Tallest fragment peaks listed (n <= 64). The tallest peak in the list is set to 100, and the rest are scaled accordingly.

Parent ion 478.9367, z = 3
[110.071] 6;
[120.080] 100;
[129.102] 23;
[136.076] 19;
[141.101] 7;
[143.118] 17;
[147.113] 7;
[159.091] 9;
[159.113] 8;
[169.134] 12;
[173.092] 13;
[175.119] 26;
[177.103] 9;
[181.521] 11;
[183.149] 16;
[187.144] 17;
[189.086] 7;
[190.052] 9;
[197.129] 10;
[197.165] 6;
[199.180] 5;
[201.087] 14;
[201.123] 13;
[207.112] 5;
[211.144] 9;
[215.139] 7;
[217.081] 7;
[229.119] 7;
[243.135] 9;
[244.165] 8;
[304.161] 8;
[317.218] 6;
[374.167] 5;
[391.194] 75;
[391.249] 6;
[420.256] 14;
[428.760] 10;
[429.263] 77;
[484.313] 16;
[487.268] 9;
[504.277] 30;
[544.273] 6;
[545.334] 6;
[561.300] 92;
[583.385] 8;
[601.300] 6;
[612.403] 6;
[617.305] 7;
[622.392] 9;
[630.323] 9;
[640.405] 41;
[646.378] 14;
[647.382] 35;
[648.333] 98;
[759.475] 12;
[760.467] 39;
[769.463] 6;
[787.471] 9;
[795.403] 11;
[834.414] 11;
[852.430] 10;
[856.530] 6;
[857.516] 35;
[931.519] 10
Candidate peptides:
- KLIEVGFSGLSER (99%)
Mods: none
Formula: C64H107N17O20
Calculated monoisotopic mass: 1433.7878 Da
Mass error: +0.3 ppm
Bond coverage: 9 of 12
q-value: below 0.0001
Peak annotations:
[110.071] 6 (n/a);
[120.080] 100 (Imm-F);
[129.102] 23 (n/a);
[136.076] 19 (n/a);
[141.101] 7 (n/a);
[143.118] 17 (n/a);
[147.113] 7 (n/a);
[159.091] 9 (n/a);
[159.113] 8 (n/a);
[169.134] 12 (b3-H2O 2+);
[173.092] 13 (n/a);
[175.119] 26 (y1);
[177.103] 9 (n/a);
[181.521] 11 (n/a);
[183.149] 16 (n/a);
[187.144] 17 (n/a);
[189.086] 7 (SE-CO internal);
[190.052] 9 (n/a);
[197.129] 10 (n/a);
[197.165] 6 (n/a);
[199.180] 5 (n/a);
[201.087] 14 (n/a);
[201.123] 13 (LS internal);
[207.112] 5 (n/a);
[211.144] 9 (n/a);
[215.139] 7 (IE-CO internal);
[217.081] 7 (SE internal);
[229.119] 7 (EV internal);
[243.135] 9 (IE internal);
[244.165] 8 (n/a);
[304.161] 8 (y2);
[317.218] 6 (n/a);
[374.167] 5 (y3-NH3);
[391.194] 75 (y3);
[391.249] 6 (n/a);
[420.256] 14 (n/a);
[428.760] 10 (n/a);
[429.263] 77 (n/a);
[484.313] 16 (b4);
[487.268] 9 (n/a);
[504.277] 30 (y4);
[544.273] 6 (y5-NH3);
[545.334] 6 (n/a);
[561.300] 92 (y5);
[583.385] 8 (b5);
[601.300] 6 (n/a);
[612.403] 6 (n/a);
[617.305] 7 (n/a);
[622.392] 9 (b6-H2O);
[630.323] 9 (y6-H2O);
[640.405] 41 (b6);
[646.378] 14 (n/a);
[647.382] 35 (n/a);
[648.333] 98 (y6);
[759.475] 12 (a7);
[760.467] 39 (n/a);
[769.463] 6 (b7-H2O);
[787.471] 9 (b7);
[795.403] 11 (y7);
[834.414] 11 (y8-H2O);
[852.430] 10 (y8);
[856.530] 6 (n/a);
[857.516] 35 (n/a);
[931.519] 10 (b9)

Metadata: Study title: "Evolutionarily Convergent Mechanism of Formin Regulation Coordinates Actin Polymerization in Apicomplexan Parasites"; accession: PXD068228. The material is from Toxoplasma gondii ME49. Sample conditions: strain: ME49; extract: in-gel tryptic digest. Digestion protease: trypsin. Source instrument: Orbitrap Eclipse.